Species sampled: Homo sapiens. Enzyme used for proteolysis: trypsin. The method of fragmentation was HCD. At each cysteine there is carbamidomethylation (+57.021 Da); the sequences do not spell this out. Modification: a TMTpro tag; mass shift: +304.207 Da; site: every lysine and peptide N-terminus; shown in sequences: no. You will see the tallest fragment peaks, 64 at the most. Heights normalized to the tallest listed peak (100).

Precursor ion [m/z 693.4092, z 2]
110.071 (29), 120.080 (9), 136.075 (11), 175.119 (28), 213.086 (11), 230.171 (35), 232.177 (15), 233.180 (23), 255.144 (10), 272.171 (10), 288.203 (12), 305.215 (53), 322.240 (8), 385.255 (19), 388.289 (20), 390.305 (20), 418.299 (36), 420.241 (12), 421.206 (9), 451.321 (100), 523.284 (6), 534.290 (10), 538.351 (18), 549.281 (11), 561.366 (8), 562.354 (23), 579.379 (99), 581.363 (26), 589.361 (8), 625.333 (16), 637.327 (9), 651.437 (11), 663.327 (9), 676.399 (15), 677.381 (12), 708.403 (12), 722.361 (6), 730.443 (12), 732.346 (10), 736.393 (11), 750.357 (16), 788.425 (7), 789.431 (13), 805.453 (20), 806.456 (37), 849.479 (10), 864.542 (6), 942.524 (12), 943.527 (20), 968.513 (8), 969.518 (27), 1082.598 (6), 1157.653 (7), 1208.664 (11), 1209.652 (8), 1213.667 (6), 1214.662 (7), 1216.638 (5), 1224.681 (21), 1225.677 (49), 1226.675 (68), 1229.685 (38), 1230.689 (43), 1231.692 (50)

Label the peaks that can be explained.
175.119 [y1 +R], 272.171 [y2 +P], 385.255 [y3 +L], 708.403 [y6 +PPE], 805.453 [y7 +P], 968.513 [y8 +Y], 418.299 [b1 +I], 581.363 [b2 +Y], 255.144 [y2-17], 788.425 [y7-17], 390.305 [a1], 136.075 [Y immonium], 305.215 [cleaved tag]

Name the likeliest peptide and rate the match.
IYPPPELPR (99%)
Likely interfering peptide: DENSINGTPDITVEIR, charge 3, m/z 693.03; its peaks: 288.203 [y2], 549.281 [b2], 663.327 [b3], 730.443 [y6], 750.357 [b4], 942.524 [y8]